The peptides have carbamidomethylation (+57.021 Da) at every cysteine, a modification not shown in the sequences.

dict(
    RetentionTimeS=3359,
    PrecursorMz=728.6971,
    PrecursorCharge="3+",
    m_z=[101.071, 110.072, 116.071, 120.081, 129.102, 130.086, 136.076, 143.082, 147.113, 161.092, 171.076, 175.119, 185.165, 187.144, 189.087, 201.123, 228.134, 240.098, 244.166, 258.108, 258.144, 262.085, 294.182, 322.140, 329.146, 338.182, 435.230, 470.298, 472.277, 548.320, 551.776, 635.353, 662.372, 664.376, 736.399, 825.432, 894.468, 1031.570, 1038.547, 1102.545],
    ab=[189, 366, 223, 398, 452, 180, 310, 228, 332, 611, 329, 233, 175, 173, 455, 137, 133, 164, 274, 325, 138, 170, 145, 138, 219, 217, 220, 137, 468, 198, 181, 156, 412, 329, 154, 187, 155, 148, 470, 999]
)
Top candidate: TSSATSPISHLPGSLM(ox)EPVEK (confidence 85%)
Modifications: oxidation on M16; Calculated monoisotopic mass: 2183.0780 Da; Explained intensity: 57%; Bonds covered: 5 of 20; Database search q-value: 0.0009; From protein: FAST kinase domain-containing protein 4 (TBRG4, Q969Z0); Position in protein: 40-60; Taxon: Homo sapiens; Neutral mass: 2183.069 Da; Specificity: one end was not made by the enzyme; Order not fixed by the main ion series: T1-S2, S3-S6, P7-L11, P12-E17, P18-E20
Peak labels:
110.07	H immonium
129.10	y(1)-H2O
130.09	y(1)-NH3
147.11	y(1)
161.09	a(2)
171.08	b(2)-H2O
189.09	b(2)
201.12	internal-IS
258.11	b(3)-H2O
258.14	y(2)-H2O
329.15	b(4)-H2O
338.18	internal-ISH
472.28	y(4)
548.32	internal-PISHL
551.78	y(10)^2+
825.43	y(15)^2+
1038.55	y(10)-CH4SO
1102.55	y(10)

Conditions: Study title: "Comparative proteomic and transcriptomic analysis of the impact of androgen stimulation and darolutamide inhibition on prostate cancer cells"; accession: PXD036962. The sample was prepared from Homo sapiens. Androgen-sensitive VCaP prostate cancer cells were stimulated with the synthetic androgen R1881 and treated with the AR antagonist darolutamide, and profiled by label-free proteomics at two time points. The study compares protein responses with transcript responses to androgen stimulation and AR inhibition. Sample details: strain: VCaP; material: prostate cancer cell line. The protease used was trypsin. The instrument in this experiment was Q Exactive Plus; ions were fragmented by HCD.